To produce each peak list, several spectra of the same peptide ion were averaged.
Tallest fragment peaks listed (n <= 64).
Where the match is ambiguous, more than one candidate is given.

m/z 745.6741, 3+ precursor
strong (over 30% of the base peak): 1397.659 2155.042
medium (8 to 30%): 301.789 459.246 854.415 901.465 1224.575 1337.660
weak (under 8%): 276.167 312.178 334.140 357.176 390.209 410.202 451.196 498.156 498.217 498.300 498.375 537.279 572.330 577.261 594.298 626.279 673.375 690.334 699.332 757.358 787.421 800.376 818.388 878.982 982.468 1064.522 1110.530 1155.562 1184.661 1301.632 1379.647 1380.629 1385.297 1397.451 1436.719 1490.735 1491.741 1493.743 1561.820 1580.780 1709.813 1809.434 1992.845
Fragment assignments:
  276.17 y2
  390.21 y3
  537.28 y4
  594.30 y5
  757.36 y6
  854.42 y7
  982.47 y8
  1110.53 y9
  1224.58 y10
  1337.66 y11
  1436.72 y12
  1493.74 y13
  1580.78 y14
  1709.81 y15
  800.38 b9-98
  1155.56 b12-98
Rank 1: GTVS[Phospho]TESGVLNQQPYGFNTR
Match probability: 40%
Other contenders: GT[Phospho]VSTESGVLNQQPYGFNTR (30%); GTVST[Phospho]ESGVLNQQPYGFNTR (25%)
These differ only in where the modification sits.
Protein match: Peroxiredoxin OsmC (osmC, P0C0L2); Position in protein: 20-39

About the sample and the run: Sample from Escherichia coli. Dissociation method: HCD.